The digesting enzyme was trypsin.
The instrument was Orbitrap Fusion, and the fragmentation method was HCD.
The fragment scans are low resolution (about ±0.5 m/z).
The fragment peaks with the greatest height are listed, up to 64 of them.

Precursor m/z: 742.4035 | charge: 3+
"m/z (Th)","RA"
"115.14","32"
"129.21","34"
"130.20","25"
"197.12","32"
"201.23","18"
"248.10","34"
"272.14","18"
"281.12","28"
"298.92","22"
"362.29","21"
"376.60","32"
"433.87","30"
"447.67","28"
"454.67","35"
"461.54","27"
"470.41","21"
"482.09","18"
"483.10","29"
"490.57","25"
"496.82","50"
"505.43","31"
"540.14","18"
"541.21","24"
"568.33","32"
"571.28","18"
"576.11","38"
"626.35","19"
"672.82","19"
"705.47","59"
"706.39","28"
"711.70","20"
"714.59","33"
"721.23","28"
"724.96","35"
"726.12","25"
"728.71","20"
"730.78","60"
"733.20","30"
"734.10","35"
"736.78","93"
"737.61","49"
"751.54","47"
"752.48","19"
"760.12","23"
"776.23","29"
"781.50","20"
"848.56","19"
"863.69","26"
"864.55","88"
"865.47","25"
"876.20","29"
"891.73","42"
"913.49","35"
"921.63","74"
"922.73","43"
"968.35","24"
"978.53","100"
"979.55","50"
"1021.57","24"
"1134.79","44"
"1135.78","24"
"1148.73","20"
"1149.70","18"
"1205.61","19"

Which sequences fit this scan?
VGDRIPLIGVGGIDSAEAAWTK
Certainty: 0.99
Competing matches: nothing close

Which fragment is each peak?
y9 978.53 | precursor-18^3+ 736.78 | b8 864.55 | b9 921.63 | y6 705.47 | y9 13C 979.55 | b7 751.54 | b12 1134.79 | b9 13C 922.73 | y2 248.10 | a2 or y1-18 129.21 | b7^2+ 376.60 | b12^2+ 568.33 | y4 505.43 | y6 13C 706.39 | b9^2+ 461.54 | b8 13C 865.47 | b12 13C 1135.78 | y11 1148.73 | b7 13C 752.48 | y12 1205.61 | b3 272.14 | y11 13C 1149.70

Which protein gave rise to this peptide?
Dihydroorotate dehydrogenase (quinone) (pyrD, A0AAX3WQ63), residues 281 to 302.

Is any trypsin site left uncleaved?
Number missed: 1, directly after R4.